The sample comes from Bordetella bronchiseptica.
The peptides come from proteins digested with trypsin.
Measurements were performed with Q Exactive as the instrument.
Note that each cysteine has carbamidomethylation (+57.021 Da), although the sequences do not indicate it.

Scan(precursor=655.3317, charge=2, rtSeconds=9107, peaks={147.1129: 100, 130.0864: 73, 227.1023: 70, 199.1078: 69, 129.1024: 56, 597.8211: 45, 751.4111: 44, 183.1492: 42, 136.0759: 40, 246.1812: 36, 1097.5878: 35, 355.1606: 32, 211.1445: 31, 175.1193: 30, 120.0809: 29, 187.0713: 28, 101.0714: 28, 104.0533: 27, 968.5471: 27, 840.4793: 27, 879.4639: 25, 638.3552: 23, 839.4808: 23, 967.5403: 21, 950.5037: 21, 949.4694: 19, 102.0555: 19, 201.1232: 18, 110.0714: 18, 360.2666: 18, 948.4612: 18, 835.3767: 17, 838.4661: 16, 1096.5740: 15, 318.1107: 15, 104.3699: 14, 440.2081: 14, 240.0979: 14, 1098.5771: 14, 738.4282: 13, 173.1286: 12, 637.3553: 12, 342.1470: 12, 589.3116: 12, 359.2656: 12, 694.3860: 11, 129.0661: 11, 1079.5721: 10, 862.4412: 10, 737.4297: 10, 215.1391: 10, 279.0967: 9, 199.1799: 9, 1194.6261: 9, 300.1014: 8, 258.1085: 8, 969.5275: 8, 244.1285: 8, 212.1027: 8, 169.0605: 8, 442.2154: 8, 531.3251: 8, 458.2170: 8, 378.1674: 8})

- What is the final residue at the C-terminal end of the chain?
  R, that is, arginine.

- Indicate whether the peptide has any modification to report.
  No, none.

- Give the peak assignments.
  y7 (751.4111); Y immonium (136.0759); y1 (175.1193); b2 (187.0713); Q immonium (101.0714); M immonium (104.0533); y8 (879.4639); a1 (102.0555); b3 (318.1107); y6 (694.3860); y8-NH3 (862.4412); b3-H2O (300.1014); b2-H2O (169.0605); y5 (531.3251)

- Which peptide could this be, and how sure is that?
  EGMLQGYSGLVR (99%)

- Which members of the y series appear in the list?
  y1, y5, y6, y7 and y8.